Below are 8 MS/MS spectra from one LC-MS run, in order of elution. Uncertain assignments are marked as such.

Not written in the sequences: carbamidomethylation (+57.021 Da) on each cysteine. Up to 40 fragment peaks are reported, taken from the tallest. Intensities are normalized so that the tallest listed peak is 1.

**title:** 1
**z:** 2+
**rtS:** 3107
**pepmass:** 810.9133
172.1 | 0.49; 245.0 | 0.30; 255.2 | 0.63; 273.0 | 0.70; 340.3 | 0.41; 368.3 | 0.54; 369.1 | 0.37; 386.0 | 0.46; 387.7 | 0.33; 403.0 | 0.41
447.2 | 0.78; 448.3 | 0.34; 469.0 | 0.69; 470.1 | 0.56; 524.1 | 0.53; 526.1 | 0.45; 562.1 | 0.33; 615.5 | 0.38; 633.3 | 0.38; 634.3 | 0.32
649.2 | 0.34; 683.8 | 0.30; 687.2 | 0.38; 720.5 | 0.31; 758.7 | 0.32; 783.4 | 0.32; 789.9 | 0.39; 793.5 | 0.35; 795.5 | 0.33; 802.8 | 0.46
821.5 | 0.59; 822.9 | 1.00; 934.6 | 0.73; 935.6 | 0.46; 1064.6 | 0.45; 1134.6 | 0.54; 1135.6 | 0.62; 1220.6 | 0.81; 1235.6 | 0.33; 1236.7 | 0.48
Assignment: [Carbamyl]-QTLTAEITSADGSKR 90%
Formula: C65H113N21O27 | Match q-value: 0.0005 | Neutral mass: 1619.812 Da
Marked peaks: 447.2 y4 | 562.1 y5 | 633.3 y6 | 720.5 y7 | 821.5 y8 | 934.6 y9 | 1134.6 y11 | 1235.6 y12 | 172.1 b1 | 273.0 b2 | 386.0 b3 | 687.2 b6 | 255.2 b2-H2O | 245.0 a2 | 935.6 y9 13C

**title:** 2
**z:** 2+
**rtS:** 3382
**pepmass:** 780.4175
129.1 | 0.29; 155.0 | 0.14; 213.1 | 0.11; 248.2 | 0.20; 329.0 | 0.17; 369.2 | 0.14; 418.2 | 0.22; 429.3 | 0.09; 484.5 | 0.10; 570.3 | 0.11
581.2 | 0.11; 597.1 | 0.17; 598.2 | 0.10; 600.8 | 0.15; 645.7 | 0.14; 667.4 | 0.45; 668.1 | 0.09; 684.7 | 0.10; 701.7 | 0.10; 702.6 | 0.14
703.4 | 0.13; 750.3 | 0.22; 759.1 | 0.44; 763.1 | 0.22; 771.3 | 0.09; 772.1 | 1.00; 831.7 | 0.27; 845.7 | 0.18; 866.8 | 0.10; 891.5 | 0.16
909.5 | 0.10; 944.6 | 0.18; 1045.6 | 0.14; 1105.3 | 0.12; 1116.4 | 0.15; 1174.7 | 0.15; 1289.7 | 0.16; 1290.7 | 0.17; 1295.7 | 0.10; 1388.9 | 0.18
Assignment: [Carbamyl]-KVDETLEGGAVGLTK 80%; else K[Carbamyl]VDETLEGGAVGLTK 10%
Neutral mass: 1558.820 Da
Marked peaks (first sequence): 248.2 y2 | 418.2 y4 | 702.6 y8 | 831.7 y9 | 944.6 y10 | 1045.6 y11 | 1174.7 y12 | 1289.7 y13 | 1388.9 y14 | 129.1 y1-H2O | 369.2 b3-NH3 | 1295.7 b13-NH3 | 645.7 y13 2+ or y7 | 771.3 prec-H2O 2+

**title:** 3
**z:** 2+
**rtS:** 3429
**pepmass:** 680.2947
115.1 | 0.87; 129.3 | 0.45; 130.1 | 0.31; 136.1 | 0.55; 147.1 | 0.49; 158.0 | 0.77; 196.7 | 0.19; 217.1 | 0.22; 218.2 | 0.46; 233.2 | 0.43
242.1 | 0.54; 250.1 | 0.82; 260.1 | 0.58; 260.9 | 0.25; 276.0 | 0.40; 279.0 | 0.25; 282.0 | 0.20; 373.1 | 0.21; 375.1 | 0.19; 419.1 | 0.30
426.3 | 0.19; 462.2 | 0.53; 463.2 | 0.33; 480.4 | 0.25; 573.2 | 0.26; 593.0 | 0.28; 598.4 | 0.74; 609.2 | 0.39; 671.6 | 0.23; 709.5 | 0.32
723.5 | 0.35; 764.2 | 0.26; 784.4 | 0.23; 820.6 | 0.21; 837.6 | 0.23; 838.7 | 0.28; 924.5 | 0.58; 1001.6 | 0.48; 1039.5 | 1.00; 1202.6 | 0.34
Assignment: [Carbamyl]-NYDSNNFSDLK 90%
Formula: C57H82N16O23 | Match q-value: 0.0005 | Neutral mass: 1358.575 Da
Marked peaks: 147.1 y1 | 260.1 y2 | 375.1 y3 | 462.2 y4 | 609.2 y5 | 723.5 y6 | 837.6 y7 | 924.5 y8 | 1039.5 y9 | 1202.6 y10 | 158.0 b1 | 242.1 y2-H2O | 593.0 y10-H2O 2+ | 419.1 b3-NH3 | 136.1 immonium Y

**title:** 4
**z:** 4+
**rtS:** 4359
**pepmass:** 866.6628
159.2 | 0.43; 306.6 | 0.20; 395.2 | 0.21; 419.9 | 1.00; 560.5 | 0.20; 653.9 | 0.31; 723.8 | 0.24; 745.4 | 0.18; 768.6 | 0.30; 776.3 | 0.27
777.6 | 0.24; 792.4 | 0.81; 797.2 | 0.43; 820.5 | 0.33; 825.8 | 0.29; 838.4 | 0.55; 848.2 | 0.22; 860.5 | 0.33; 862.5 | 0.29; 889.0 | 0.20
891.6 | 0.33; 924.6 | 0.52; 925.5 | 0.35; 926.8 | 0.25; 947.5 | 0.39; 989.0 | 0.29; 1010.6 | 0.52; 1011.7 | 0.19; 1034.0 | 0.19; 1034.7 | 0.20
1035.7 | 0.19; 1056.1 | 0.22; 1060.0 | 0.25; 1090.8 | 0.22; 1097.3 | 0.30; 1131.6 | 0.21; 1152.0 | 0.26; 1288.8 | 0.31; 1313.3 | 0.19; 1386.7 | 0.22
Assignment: IALHGAEPVSWQVDDREYLWSGDPEHWNR with an M+1 precursor 85%
Formula: C156H220N44O47 | Neutral mass: 3462.622 Da (M+1 peak)
Marked peaks: 306.6 y4 2+ | 838.4 y6 | 419.9 y6 2+ | 1010.6 y8 | 1097.3 y9 | 1152.0 y18 2+ | 924.6 y22 3+ | 1056.1 y26 3+ | 395.2 b8 2+ | 1034.0 b18 2+ | 1090.8 b19 2+ | 1313.3 b23 2+ | 159.2 immonium W | 1011.7 y8 13C

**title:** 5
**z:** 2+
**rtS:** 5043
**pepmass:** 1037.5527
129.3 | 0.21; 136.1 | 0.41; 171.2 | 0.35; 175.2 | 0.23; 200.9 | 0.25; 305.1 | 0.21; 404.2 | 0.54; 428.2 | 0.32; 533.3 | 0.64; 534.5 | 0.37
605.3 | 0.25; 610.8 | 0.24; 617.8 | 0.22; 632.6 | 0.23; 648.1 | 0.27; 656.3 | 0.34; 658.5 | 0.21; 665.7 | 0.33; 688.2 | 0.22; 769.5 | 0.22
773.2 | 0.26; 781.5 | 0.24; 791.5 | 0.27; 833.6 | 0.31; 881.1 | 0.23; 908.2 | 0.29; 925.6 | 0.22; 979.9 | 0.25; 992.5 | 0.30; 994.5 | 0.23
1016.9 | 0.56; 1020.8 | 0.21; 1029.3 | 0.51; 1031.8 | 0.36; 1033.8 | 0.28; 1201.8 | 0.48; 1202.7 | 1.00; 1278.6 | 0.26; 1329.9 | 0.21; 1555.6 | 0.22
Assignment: [Carbamyl]-GFGVEVIKPYDTPVGSPIR 40%
Neutral mass: 2073.091 Da
Marked peaks: 175.2 y1 | 1201.8 y11 | 1329.9 y12 | 665.7 y12 2+ | 305.1 b3 | 404.2 b4 | 533.3 b5 | 632.6 b6 | 136.1 immonium Y

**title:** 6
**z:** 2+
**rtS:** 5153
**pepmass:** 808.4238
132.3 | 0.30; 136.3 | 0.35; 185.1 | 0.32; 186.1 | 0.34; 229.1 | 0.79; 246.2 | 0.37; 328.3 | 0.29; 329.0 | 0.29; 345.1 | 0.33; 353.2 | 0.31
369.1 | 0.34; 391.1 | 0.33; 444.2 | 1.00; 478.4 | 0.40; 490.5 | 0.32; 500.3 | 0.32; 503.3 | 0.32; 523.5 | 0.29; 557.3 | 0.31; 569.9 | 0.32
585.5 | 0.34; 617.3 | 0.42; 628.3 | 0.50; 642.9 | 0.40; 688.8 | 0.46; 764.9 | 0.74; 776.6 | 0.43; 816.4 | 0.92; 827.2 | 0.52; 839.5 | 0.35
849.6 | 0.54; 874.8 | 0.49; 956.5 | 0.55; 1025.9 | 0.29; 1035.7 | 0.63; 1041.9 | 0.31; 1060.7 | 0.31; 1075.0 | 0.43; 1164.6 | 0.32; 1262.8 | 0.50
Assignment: [Carbamyl]-ATEVIATAQAAAQTAR 90%
Formula: C66H114N22O25 | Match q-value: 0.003 | Neutral mass: 1614.833 Da
Marked peaks: 246.2 y2 | 617.3 y6 | 816.4 y8 | 345.1 b3 | 444.2 b4 | 557.3 b5 | 628.3 b6

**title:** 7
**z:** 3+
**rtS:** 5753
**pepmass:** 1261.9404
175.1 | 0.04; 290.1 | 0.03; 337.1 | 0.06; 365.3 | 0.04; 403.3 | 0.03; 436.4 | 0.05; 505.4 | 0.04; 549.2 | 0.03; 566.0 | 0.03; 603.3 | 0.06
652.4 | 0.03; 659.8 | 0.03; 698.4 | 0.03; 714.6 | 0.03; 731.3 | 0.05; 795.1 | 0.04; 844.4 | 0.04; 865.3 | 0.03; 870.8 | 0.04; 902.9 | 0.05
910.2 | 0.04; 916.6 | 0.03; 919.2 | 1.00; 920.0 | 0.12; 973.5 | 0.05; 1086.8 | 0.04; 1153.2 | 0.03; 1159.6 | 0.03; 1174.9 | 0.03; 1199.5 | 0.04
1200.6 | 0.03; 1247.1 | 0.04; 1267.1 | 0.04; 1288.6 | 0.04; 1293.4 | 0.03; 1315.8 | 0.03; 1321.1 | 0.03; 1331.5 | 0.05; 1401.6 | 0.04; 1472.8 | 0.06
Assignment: VTTFGESHGVALGCVVDGCPPGLALEADEIQAELDR with an M+1 precursor 80%; else VTTFGESHGVALGCVVDGCPPGLALEAEDIQAELDR with an M+1 precursor 10%
Neutral mass: 3782.799 Da (M+1 peak)
Marked peaks (first sequence): 175.1 y1 | 290.1 y2 | 403.3 y3 | 603.3 y5 | 731.3 y6 | 844.4 y7 | 973.5 y8 | 1159.6 y10 | 1288.6 y11 | 1401.6 y12 | 1472.8 y13 | 919.2 y17 2+ | 1199.5 b12 | 1200.6 b12 13C

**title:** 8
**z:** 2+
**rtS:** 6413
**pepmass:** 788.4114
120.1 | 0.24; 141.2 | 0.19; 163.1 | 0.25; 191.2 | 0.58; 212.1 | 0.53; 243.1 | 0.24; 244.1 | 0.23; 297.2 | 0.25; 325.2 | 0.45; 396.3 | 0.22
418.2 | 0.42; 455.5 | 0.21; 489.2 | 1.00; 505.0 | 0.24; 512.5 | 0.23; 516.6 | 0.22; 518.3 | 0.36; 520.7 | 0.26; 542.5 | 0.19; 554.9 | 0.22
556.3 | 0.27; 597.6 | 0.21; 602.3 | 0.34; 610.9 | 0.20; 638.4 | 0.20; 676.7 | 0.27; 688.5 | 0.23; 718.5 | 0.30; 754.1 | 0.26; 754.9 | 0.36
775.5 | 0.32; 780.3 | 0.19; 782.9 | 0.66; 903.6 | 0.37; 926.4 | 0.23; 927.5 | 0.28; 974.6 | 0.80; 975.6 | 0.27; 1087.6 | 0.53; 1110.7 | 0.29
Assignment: [Carbamyl]-FINALAQSGIEVDR 90%
Formula: C68H110N20O23 | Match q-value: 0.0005 | Neutral mass: 1574.808 Da
Marked peaks: 518.3 y4 | 688.5 y6 | 775.5 y7 | 903.6 y8 | 974.6 y9 | 1087.6 y10 | 191.2 b1 | 418.2 b3 | 489.2 b4 | 602.3 b5 | 927.5 b9-H2O | 163.1 a1 | 120.1 immonium F | 975.6 y9 13C

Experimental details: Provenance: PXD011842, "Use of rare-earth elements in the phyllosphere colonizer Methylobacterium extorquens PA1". Species of origin: Methylorubrum extorquens PA1. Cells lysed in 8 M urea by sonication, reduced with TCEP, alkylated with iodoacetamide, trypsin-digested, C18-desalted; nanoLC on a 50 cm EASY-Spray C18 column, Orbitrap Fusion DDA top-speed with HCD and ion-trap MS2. The sample: strain: PA1; material: bacterial cells. The digest was prepared with trypsin. The instrument was Orbitrap Fusion, and the fragmentation method was HCD. Fragments were measured at unit resolution, so match them within 0.5 m/z.